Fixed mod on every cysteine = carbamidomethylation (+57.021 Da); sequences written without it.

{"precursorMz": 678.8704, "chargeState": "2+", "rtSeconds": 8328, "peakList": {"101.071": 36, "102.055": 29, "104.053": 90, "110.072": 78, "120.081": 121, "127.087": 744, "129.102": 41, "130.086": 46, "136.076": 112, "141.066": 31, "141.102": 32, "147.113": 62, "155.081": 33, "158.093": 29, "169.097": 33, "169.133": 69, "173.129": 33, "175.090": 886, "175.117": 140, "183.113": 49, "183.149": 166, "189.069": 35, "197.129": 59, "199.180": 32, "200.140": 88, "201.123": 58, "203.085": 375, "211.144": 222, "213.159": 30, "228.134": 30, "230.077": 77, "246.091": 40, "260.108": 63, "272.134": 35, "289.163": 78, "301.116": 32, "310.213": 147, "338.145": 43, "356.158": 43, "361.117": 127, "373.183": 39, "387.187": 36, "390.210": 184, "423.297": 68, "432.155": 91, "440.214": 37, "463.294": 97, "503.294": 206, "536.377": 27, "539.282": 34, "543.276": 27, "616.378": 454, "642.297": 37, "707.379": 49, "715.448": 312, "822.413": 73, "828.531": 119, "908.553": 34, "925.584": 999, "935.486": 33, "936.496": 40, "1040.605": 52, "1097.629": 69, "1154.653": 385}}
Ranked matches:
1. AMGGDPLVLLTNR - 0.99
Modified residues: none | Elemental formula: C58H101N17O18S | Monoisotopic mass: 1355.7231 Da | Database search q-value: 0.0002 | Stretches of unproven order: A1-M2
Ion assignments: 104.053: Imm-M, 158.093: y1-NH3, 175.090: a2, 175.117: y1, 183.149: int(PL-CO), 189.069: int(MG), 203.085: b2, 211.144: int(PL), 213.159: int(LV), 230.077: int(GGD), 246.091: int(MGG), 260.108: b3, 272.134: y2-NH3, 289.163: y2, 310.213: int(PLV), 361.117: int(MGGD), 373.183: y3-NH3, 390.210: y3, 423.297: int(PLVL), 432.155: b5, 463.294: y8²⁺, 503.294: y4, 536.377: int(PLVLL), 616.378: y5, 642.297: b7, 715.448: y6, 828.531: y7, 908.553: y8-NH3, 925.584: y8, 1040.605: y9, 1097.629: y10, 1154.653: y11

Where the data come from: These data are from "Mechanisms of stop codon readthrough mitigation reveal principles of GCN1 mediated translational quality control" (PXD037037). Species in the dataset: Caenorhabditis elegans and Homo sapiens. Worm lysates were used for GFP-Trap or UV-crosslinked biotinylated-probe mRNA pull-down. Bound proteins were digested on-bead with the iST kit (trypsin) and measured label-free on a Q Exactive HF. Proteins were digested with trypsin. Instrument = Q Exactive HF; fragmentation = HCD.